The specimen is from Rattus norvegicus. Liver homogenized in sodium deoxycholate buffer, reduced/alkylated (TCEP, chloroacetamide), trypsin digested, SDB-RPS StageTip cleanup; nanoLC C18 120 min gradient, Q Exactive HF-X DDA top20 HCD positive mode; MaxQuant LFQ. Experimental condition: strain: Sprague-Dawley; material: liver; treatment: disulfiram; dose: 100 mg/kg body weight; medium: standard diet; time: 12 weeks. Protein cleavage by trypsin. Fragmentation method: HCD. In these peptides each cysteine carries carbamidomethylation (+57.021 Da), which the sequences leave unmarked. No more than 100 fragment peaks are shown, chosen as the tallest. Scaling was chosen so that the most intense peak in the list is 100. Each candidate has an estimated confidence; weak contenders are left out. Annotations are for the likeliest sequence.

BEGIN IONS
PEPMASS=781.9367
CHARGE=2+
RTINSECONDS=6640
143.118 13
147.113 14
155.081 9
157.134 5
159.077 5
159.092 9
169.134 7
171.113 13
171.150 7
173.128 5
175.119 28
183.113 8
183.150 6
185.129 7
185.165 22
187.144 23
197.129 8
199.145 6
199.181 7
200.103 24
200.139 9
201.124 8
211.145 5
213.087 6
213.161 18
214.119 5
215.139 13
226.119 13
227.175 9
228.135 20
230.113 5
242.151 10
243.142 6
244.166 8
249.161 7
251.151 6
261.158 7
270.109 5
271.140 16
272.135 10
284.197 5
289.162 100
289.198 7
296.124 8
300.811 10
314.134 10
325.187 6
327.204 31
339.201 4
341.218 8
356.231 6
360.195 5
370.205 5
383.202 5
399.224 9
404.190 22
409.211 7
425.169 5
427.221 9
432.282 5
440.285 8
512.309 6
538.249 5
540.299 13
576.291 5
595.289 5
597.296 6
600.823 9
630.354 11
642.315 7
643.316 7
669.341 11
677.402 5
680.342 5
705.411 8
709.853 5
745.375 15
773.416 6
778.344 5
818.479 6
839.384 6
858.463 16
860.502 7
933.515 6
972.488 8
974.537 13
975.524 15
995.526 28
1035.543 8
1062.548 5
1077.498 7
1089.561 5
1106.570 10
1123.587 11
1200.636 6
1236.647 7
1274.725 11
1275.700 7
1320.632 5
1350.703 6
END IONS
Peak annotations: 175.12 y1 | 185.17 a2 | 213.16 b2 | 272.14 y2-NH3 | 289.16 y2 | 327.20 b3 | 404.19 y3 | 440.29 b4 | 630.35 y5 | 705.41 b6 | 745.38 y6 | 773.42 parent-NH3²⁺ | 818.48 b7 | 858.46 y7 | 933.52 b8 | 995.53 y8 | 1106.57 y9-NH3 | 1123.59 y9 | 1236.65 y10 | 1274.73 b11 | 1350.70 y11
Interpretation: LVNLQHLDLLN[Deamidated]NR
Assignment confidence: confident, 99%
Lower-ranked matches: none close
Molecular formula: C68H115N21O21 | Matched intensity: 38% | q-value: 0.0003 | Protein match: Leucine-rich repeat-containing protein 59 (Lrrc59, Q5RJR8) | Position in protein: 84-96 | Organism: Rattus norvegicus | Residues whose order the peaks leave open: L1-V2